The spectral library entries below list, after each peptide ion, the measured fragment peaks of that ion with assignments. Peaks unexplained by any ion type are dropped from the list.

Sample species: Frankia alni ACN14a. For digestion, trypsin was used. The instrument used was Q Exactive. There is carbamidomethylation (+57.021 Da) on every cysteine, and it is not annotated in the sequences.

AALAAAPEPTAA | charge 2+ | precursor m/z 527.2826
86.097   95 <imm(L/I)>
90.055   12 <y1>
115.087   19 <a2>
141.102   5 <int AP-28>
143.082   35 <b2>
157.134   14 <int AL-28>
161.092   67 <y2>
169.097   14 <int AP>
171.113   17 <int PT-28>
173.092   12 <int TA>
181.097   33 <int PT-18>
185.129   21 <int AL>
199.108   46 <int PT>
214.119   24 <int AAA>
227.103   42 <int PE>
240.134   8 <int AAP>
252.135   24 <int PTA-18>
256.165   81 <b3>
262.139   10 <y3>
270.144   16 <int PTA>
298.139   16 <int APE>
299.208   21 <a4>
311.174   7 <int AAAP>
324.153   8 <int PEP>
327.202   46 <b4>
341.182   34 <y4-18>
359.193   100 <y4>
369.178   6 <int AAPE>
370.244   17 <a5>
398.240   39 <b5>
425.202   13 <int PEPT>
441.281   11 <a6>
469.277   24 <b6>
496.239   11 <int PEPTA>
567.276   19 <y6-18>
585.289   17 <y6>
638.318   9 <y7-18>
656.322   12 <y7>
695.374   5 <b8>
709.352   5 <y8-18>
Confidence in the match: secure

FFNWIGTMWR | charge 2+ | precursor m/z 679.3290
112.087   3 <imm(R-17)>
120.081   100 <imm(F)>
143.118   4 <int IG-28>
158.093   5 <y1-17>
159.092   18 <imm(W)>
171.112   5 <int IG>
175.119   29 <y1>
262.119   10 <int FN>
267.150   51 <a2>
273.135   16 <int NW-28>
295.144   26 <b2>
301.130   10 <int NW>
344.172   6 <y2-17>
361.198   6 <y2>
409.187   23 <b3>
414.216   4 <int NWI>
448.199   5 <int FNW>
492.241   5 <y3>
567.270   6 <a4>
578.244   3 <b4-17>
593.289   8 <y4>
595.271   4 <b4>
632.296   4 <y5-18>
633.283   4 <y5-17>
650.309   82 <y5>
763.392   51 <y6>
949.473   26 <y7>
1046.491   5 <y8-17>
1063.516   38 <y8>
1210.587   3 <y9>
Confidence in the match: secure